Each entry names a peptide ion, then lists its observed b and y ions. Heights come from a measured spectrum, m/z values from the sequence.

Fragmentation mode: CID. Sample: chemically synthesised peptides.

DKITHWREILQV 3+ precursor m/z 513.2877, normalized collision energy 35
{711.914, 100} "y11^2"
{710.888, 82} "b11^2"
{647.867, 17} "y10^2"
{646.859, 67} "b10^2"
{595.320, 2} "b5"
{591.325, 4} "y9^2"
{590.317, 23} "b9^2"
{533.775, 3} "b8^2"
{469.254, 13} "b7^2"
{391.203, 1} "b6^2"
{359.229, 1} "y3"
{298.164, 2} "b5^2"
{246.145, 2} "y2"
{229.634, 4} "b4^2"

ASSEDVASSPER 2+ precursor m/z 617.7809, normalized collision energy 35
{1076.485, 6} "y10"
{1060.443, 3} "b11"
{989.453, 5} "y9"
{860.411, 23} "y8"
{834.348, 17} "b9"
{747.316, 23} "b8"
{745.384, 22} "y7"
{660.284, 28} "b7"
{646.315, 100} "y6"
{589.246, 34} "b6"
{582.262, 4} "y11^2"
{575.278, 72} "y5"
{538.746, 26} "y10^2"
{490.178, 10} "b5"
{488.246, 59} "y4"
{401.214, 49} "y3"
{375.151, 3} "b4"
{304.162, 1} "y2"

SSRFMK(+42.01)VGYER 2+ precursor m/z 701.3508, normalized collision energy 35
{1227.630, 100} "y9"
{1098.540, 29} "b9"
{1071.529, 89} "y8"
{935.477, 28} "b8"
{924.461, 49} "y7"
{878.455, 60} "b7"
{793.420, 50} "y6"
{779.387, 36} "b6"
{657.835, 8} "y10^2"
{623.315, 52} "y5"
{614.295, 17} "b10^2"
{609.281, 16} "b5"
{549.774, 2} "b9^2"
{536.268, 6} "y8^2"
{524.246, 71} "y4"
{478.241, 5} "b4"
{468.242, 4} "b8^2"
{467.225, 12} "y3"
{439.731, 1} "b7^2"
{397.214, 1} "y6^2"
{390.197, 3} "b6^2"
{331.172, 16} "b3"
{304.162, 5} "y2"

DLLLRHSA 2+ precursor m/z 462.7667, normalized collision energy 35
{748.446, 29} "b6"
{696.415, 59} "y6"
{611.388, 21} "b5"
{583.331, 85} "y5"
{470.247, 32} "y4"
{418.243, 94} "b7^2"
{405.253, 100} "y7^2"
{374.727, 35} "b6^2"
{348.711, 85} "y6^2"
{342.202, 26} "b3"
{314.146, 15} "y3"
{292.169, 6} "y5^2"
{229.118, 47} "b2"
{177.087, 12} "y2"

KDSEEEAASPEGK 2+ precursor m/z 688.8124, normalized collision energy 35
{1248.523, 100} "y12"
{1230.512, 22} "b12"
{1173.491, 62} "b11"
{1133.496, 60} "y11"
{1046.464, 15} "y10"
{1044.448, 4} "b10"
{947.395, 93} "b9"
{917.421, 47} "y9"
{860.363, 57} "b8"
{789.326, 37} "b7"
{788.378, 50} "y8"
{718.289, 24} "b6"
{659.336, 61} "y7"
{615.760, 2} "b12^2"
{589.246, 24} "b5"
{588.299, 42} "y6"
{587.249, 2} "b11^2"
{523.735, 1} "y10^2"
{517.262, 72} "y5"
{474.201, 2} "b9^2"
{460.204, 6} "b4"
{430.230, 90} "y4"
{395.167, 3} "b7^2"
{394.693, 7} "y8^2"
{333.177, 5} "y3"
{331.161, 3} "b3"
{330.172, 1} "y7^2"
{244.129, 10} "b2"
{204.134, 18} "y2"

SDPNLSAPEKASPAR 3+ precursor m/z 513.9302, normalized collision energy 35
{669.362, 100} "y13^2"
{563.814, 7} "y11^2"
{527.246, 7} "b5"
{507.272, 43} "y10^2"
{463.756, 14} "y9^2"
{203.066, 14} "b2"

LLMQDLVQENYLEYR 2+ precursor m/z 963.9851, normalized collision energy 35
{1752.851, 4} "b14"
{1700.795, 2} "y13"
{1589.788, 10} "b13"
{1569.754, 4} "y12"
{1460.745, 11} "b12"
{1441.696, 17} "y11"
{1347.661, 11} "b11"
{1326.669, 15} "y10"
{1213.585, 46} "y9"
{1184.598, 5} "b10"
{1114.516, 100} "y8"
{1070.555, 9} "b9"
{986.458, 39} "y7"
{941.512, 10} "b8"
{907.443, 2} "y14^2"
{857.415, 31} "y6"
{850.901, 24} "y13^2"
{813.454, 20} "b7"
{785.381, 10} "y12^2"
{743.372, 13} "y5"
{714.385, 9} "b6"
{601.301, 7} "b5"
{580.309, 16} "y4"
{486.274, 2} "b4"
{467.225, 17} "y3"
{358.216, 1} "b3"
{338.182, 14} "y2"

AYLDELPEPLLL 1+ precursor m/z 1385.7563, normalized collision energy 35
{1254.662, 87} "b11"
{1151.656, 4} "y10"
{1141.578, 53} "b10"
{1038.572, 1} "y9"
{1028.494, 16} "b9"
{931.441, 33} "b8"
{923.545, 2} "y8"
{802.398, 4} "b7"
{794.502, 13} "y7"
{705.345, 19} "b6"
{681.418, 100} "y6"
{592.261, 3} "b5"
{584.365, 1} "y5"
{463.219, 1} "b4"
{455.323, 20} "y4"

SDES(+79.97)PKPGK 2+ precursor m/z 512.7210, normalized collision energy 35
{878.329, 4} "b8"
{822.376, 6} "y7"
{821.308, 1} "b7"
{724.255, 63} "b6"
{693.333, 12} "y6"
{596.160, 4} "b5"
{526.335, 27} "y5"
{499.107, 9} "b4"
{469.205, 20} "y8^2"
{439.668, 4} "b8^2"
{429.282, 6} "y4"
{411.691, 12} "y7^2"
{362.631, 24} "b6^2"
{347.170, 1} "y6^2"
{332.109, 7} "b3"
{301.187, 100} "y3"
{263.671, 1} "y5^2"
{215.145, 3} "y4^2"
{204.134, 7} "y2"
{203.066, 9} "b2"
{147.113, 2} "y1"

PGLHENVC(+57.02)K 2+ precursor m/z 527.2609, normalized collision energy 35
{956.462, 21} "y8"
{907.409, 59} "b8"
{899.440, 14} "y7"
{786.356, 100} "y6"
{747.378, 69} "b7"
{649.297, 93} "y5"
{648.310, 21} "b6"
{534.267, 24} "b5"
{520.255, 62} "y4"
{478.735, 86} "y8^2"
{454.208, 21} "b8^2"
{450.224, 52} "y7^2"
{406.212, 24} "y3"
{405.224, 38} "b4"
{393.682, 55} "y6^2"
{374.193, 14} "b7^2"
{307.143, 52} "y2"
{268.166, 21} "b3"
{155.081, 10} "b2"